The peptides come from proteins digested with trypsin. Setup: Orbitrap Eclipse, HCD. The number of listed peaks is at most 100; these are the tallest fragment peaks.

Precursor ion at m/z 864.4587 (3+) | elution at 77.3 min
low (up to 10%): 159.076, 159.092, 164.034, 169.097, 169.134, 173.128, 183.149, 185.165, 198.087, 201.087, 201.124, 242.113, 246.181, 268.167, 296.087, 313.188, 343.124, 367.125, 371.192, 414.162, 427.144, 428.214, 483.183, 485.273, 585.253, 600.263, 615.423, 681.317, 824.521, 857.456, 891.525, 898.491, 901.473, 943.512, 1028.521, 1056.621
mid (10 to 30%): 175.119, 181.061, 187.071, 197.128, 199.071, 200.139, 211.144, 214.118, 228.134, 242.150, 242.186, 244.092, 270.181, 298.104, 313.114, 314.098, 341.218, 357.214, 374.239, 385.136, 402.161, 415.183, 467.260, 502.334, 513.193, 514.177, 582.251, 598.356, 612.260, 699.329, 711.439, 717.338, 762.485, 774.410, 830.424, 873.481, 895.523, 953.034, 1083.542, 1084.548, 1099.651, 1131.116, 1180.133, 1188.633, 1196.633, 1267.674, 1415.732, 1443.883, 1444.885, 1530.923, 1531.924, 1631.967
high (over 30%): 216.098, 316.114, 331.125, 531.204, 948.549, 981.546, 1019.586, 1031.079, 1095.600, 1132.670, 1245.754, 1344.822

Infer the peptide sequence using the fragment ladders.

Precursor at m/z 864.4587 and 3+, hence neutral mass 2590.354 Da.

y series, C-terminal end first, starting from the mass of water plus a proton (19.018):
y2 246.181: +227.163 = a gap that may be K + V (this step gives no order)
y3 374.239: +128.058 = Q
y4 502.334: +128.095 = K
y5 615.423: +113.089 = L/I
y6 762.485: +147.062 = F
y7 891.525: +129.040 = E
y8 948.549: +57.024 = G
y9 1019.586: +71.037 = A
y10 1132.670: +113.084 = L/I
y11 1245.754: +113.084 = L/I
y12 1344.822: +99.068 = V
y13 1443.883: +99.061 = V
y14 1530.923: +87.040 = S
y15 1631.967: +101.044 = T
Last y ion to MH+: 959.39 = a gap (residues unknown)

Stepping through the b ions from the N-terminus, beginning from a proton (1.007):
b2 216.098: +215.091 = a gap that may be N + T, or Q + S (this step gives no order)
b3 331.125: +115.027 = D
b4 402.161: +71.036 = A
b5 531.204: +129.043 = E

From b 531.204, y 1631.967 and the neutral mass: 429.20 = a gap (residues unknown)

Partial sequence: (215.091 Da)DAE(429.20 Da)TSVVLLAGEFLKQ(227.163 Da). Each L may be isoleucine.

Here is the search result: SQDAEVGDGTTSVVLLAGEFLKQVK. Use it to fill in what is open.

215.091 = SQ (calculated 215.091)
429.20 = VGDGT (calculated 429.186)
227.163 = VK (calculated 227.163)
Peptide mass: 2590.349 Da (calculated).

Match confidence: high
Peak annotations: {"159.08": "internal GT", "187.07": "internal DA", "198.09": "b2-H2O", "199.07": "b2-NH3", "200.14": "internal QV-CO", "201.09": "internal AE", "216.10": "b2", "228.13": "internal QV", "242.15": "internal LAG", "242.19": "internal LK", "244.09": "internal QD", "246.18": "y2", "298.10": "internal DAE-H2O", "313.11": "b3-H2O", "314.10": "b3-NH3", "316.11": "internal DAE", "331.13": "b3", "357.21": "y3-NH3", "371.19": "internal LAGE", "374.24": "y3", "385.14": "b4-NH3", "402.16": "b4", "415.18": "internal DAEV", "502.33": "y4", "513.19": "b5-H2O", "514.18": "b5-NH3", "531.20": "b5", "612.26": "b6-H2O", "615.42": "y5", "762.49": "y6", "891.53": "y7", "895.52": "y17²⁺", "948.55": "y8", "953.03": "y18²⁺", "981.55": "y19²⁺", "1019.59": "y9", "1031.08": "y20²⁺", "1095.60": "y21²⁺", "1131.12": "y22²⁺", "1132.67": "y10", "1188.63": "y23²⁺", "1245.75": "y11", "1344.82": "y12", "1443.88": "y13", "1444.89": "y13 13C", "1530.92": "y14", "1531.92": "y14 13C", "1631.97": "y15"}